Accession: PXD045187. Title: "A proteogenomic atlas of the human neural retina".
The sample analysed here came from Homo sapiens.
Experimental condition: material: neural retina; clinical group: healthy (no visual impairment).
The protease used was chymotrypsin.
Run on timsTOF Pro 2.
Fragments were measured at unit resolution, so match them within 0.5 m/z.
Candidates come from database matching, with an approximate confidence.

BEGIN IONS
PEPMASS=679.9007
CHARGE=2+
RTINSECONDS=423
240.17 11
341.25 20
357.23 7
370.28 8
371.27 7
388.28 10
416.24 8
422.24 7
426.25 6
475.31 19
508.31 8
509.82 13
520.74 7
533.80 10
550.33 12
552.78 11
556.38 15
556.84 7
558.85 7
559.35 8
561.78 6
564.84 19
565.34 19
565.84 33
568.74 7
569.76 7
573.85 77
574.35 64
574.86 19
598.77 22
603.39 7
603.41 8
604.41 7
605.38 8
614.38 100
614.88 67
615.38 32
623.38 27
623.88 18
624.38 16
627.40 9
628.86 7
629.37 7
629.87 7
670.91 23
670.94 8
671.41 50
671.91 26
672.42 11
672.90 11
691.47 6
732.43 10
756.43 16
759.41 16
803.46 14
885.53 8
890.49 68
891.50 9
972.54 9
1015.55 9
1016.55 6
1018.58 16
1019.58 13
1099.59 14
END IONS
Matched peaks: y3 at 388.28; y4 at 475.31; y5 at 603.41; y6 at 732.43; y7 at 803.46; y8 at 890.49; y9 at 1018.58; y9^2 at 509.82; y10^2 at 573.85; y11^2 at 623.38; b3 at 341.25; b5 at 556.38; b6 at 627.40; b7 at 756.43; b10 at 1099.59; b10^2 at 550.33; y3-H2O at 370.28; b11^2 or y11-H2O^2 at 614.38; prec-H2O^2 at 670.91; y8 iso1 at 891.50; y9 iso1 at 1019.58
Candidates, best first:
  LVQKSAEKSQKL | confident, 99%
Modifications: none; Theoretical neutral mass: 1357.7929 Da; Error: -4.5 ppm; Explained intensity: 44%; Bonds covered: 10 of 11; Protein match: Spectrin alpha chain, non-erythrocytic 1 (SPTAN1, Q13813); Precursor neutral mass: 1357.787 Da; Stretches of unproven order: K11-L12